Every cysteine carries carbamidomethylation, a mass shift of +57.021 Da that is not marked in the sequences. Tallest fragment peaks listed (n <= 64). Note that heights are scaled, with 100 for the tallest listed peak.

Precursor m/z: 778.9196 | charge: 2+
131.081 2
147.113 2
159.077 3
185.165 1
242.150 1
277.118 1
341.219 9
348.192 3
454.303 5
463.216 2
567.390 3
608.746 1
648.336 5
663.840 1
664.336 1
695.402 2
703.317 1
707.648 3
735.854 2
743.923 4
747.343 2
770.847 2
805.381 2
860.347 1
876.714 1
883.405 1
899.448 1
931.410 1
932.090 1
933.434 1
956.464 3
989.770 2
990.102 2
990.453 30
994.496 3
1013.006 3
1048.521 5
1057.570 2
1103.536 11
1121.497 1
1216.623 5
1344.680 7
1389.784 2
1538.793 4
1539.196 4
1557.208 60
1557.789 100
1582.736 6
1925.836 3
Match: IVQLLGQNEVDYR(+10)
Est. probability: 99%
Formula: C62[13C]6H111N15[15N]4O22
Theoretical neutral mass: 1555.8234 Da
Explained intensity: 25%
Cleavages seen: 7 of 12
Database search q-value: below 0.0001
From protein: Uridine-cytidine kinase 2 (UCK2, Q9BZX2)
Residues: 40-52
Protein's organism: Homo sapiens
Order taken from the database: I1-V2, Q7-V10, Y12-R13
Peak annotations: 348.192: y(2)+, 463.216: y(3)+, 933.434: y(7)+, 990.453: y(8)+, 1103.536: y(9)+, 1216.623: y(10)+, 1344.680: y(11)+, 341.219: b(3)+, 454.303: b(4)+, 567.390: b(5)+, 663.840: y(11)-H2O++, 664.336: y(11)-NH3++, 185.165: a(2)+

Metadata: Species: Homo sapiens. Sample details: strain: Jurkat T cells with heavy-labelled Raji B cells; material: PD-1-OST affinity-purified complexes from cell lysate; extract: Strep-Tactin affinity purification. Protein cleavage by trypsin. Spectra were acquired on Orbitrap Fusion Lumos. Fragment m/z values are singly charged equivalents where a charge could be assigned, and as recorded otherwise.